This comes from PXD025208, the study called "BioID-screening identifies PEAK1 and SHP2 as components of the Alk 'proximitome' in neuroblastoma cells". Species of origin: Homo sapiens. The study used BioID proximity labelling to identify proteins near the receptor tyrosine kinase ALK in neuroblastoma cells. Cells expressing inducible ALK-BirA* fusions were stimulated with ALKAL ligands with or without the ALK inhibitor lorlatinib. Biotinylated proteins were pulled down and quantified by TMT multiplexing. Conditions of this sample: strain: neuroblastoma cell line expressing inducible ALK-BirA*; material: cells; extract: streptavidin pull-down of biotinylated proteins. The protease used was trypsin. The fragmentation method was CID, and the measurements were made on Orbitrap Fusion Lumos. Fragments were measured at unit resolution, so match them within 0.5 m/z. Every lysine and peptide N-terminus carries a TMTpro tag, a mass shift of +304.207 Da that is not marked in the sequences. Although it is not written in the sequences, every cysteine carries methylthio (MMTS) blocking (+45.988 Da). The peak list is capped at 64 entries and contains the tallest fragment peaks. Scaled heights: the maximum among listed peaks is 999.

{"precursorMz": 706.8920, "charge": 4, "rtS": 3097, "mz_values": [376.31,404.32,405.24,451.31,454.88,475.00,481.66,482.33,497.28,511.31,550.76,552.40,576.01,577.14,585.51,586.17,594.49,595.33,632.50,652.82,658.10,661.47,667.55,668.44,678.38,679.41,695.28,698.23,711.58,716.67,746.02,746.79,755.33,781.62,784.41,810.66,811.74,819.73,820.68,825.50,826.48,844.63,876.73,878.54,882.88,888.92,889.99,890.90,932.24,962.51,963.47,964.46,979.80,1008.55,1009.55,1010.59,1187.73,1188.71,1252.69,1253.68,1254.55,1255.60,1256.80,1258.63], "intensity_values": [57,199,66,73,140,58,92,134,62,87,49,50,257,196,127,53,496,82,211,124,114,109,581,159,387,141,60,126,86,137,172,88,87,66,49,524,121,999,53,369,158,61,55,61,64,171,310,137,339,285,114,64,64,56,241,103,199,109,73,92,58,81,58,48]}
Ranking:
1. KGNIELASSEPQHFTTTVTR 99%
PTMs: only the fixed ones | Formula: C111[13C]14H204N30[15N]4O39 | Monoisotopic mass: 2823.5376 Da | Error: +0.5 ppm | Explained intensity: 61% | Cleavages seen: 11 of 19 | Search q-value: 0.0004 | Protein match: LIM and calponin homology domains-containing protein 1 (LIMCH1, Q9UPQ0) | Observed mass: 2823.539 Da | Order not shown by the fragments: K1-N3, P11-Q12, T15-R20
Peaks accounted for: 678.38 = y6; 825.50 = y7; 962.51 = y8; 481.66 = y8++; 1187.73 = y10; 594.49 = y10++; 746.02 = y13++; 781.62 = y14++; 454.88 = b3++; 511.31 = b4++; 576.01 = b5++; 632.50 = b6++; 711.58 = b8++; 755.33 = b9++; 819.73 = b10++; 932.24 = b12++; 667.55 = b13+++; 716.67 = b14+++; 585.51 = y10-H2O++; 810.66 = b10-H2O++; 679.41 = y6 isotope; 826.48 = y7 isotope; 963.47 = y8 isotope; 1188.71 = y10 isotope